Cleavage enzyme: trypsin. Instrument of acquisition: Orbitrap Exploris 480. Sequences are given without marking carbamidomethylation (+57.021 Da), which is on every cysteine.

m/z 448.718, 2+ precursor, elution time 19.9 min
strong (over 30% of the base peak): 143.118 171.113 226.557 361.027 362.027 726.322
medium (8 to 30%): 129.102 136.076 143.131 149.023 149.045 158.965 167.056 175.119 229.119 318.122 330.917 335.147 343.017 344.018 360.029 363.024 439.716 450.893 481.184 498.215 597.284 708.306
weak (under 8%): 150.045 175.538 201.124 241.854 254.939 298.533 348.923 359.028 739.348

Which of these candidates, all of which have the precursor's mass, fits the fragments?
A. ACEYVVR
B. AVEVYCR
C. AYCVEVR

Answer: B

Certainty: high, 99%
Annotated peaks: 143.118 a2, 726.322 y5, 171.113 b2, 597.284 y4, 175.119 y1, 498.215 y3, 136.076 immonium Y, 439.716 precursor-H2O++, 481.184 y3-NH3, 318.122 y2-NH3, 708.306 y5-H2O, 229.119 int VE, 335.147 y2, 201.124 int VE-CO